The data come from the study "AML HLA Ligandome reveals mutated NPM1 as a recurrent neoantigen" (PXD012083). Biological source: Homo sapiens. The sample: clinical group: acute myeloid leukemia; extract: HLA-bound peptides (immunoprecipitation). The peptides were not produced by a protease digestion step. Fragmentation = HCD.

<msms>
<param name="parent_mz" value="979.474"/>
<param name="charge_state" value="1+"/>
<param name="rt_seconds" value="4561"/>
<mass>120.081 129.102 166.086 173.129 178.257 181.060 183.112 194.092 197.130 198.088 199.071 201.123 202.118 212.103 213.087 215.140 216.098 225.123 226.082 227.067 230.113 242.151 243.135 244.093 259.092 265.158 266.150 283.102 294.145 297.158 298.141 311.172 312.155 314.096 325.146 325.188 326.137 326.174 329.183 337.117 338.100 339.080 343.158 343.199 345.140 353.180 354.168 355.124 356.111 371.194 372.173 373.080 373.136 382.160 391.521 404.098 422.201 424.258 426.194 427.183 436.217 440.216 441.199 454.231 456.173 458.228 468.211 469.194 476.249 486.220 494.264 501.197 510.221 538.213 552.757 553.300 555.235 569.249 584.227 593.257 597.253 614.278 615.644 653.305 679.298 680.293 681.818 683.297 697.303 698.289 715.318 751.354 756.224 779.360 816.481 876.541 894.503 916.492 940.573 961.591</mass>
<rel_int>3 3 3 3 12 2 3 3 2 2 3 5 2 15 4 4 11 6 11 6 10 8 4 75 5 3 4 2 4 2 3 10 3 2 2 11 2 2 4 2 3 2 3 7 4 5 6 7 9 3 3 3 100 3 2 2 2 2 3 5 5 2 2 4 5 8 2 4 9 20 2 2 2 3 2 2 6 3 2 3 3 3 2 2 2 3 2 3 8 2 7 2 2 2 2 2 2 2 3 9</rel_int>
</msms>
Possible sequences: {"NEEIQTVF": "99%"}
Chemical formula: C43H66N10O16; Theoretical neutral mass: 978.4658 Da; Matched intensity: 61%; Bonds covered: 6 of 7; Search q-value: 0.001; From protein: Deoxynucleotidyltransferase terminal-interacting protein 1 (DNTTIP1, Q9H147); Organism: Homo sapiens
Matched peaks:
* 166.086 = y1
* 265.158 = y2
* 494.264 = y4
* 244.093 = b2
* 373.136 = b3
* 486.220 = b4
* 614.278 = b5
* 476.249 = y4-H2O
* 468.211 = b4-H2O
* 469.194 = b4-NH3
* 597.253 = b5-NH3
* 216.098 = a2
* 345.140 = a3
* 458.228 = a4
* 173.129 = int TV-CO
* 183.112 = int TV-H2O
* 201.123 = int TV
* 202.118 = int QT-CO
* 212.103 = int QT-H2O
* 215.140 = int EI-CO
* 225.123 = int EI-H2O
* 230.113 = int QT
* 242.151 = int IQ
* 243.135 = int EI
* 259.092 = int EE
* 311.172 = int QTV-H2O
* 325.188 = int IQT-H2O
* 329.183 = int QTV
* 343.199 = int IQT
* 353.180 = int EIQ-H2O
* 371.194 = int EIQ
* 120.081 = F immonium